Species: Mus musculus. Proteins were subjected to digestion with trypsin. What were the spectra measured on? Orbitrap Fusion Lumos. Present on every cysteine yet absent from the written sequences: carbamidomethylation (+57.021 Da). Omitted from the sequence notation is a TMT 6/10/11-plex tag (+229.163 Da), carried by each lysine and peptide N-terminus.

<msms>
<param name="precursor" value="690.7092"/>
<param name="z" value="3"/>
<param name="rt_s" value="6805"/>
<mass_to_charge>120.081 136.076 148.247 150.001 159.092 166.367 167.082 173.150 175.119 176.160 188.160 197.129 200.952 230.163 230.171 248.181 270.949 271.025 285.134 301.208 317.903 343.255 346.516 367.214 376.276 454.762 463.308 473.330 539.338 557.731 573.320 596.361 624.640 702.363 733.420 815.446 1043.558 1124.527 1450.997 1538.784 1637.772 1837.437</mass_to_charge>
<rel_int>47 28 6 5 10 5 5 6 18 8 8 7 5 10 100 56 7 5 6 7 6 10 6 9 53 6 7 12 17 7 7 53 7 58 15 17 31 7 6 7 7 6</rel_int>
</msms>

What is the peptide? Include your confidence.
ANASEILDFFHGYK (near certain)

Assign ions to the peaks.
F immonium 120.08; Y immonium 136.08; tag ion 230.17; int FH 285.13; b1 301.21; y4 2+ 367.21; y1 376.28; y2 539.34; b4 573.32; y3 596.36; b5 702.36; y4 733.42; b6 815.45; b8 1043.56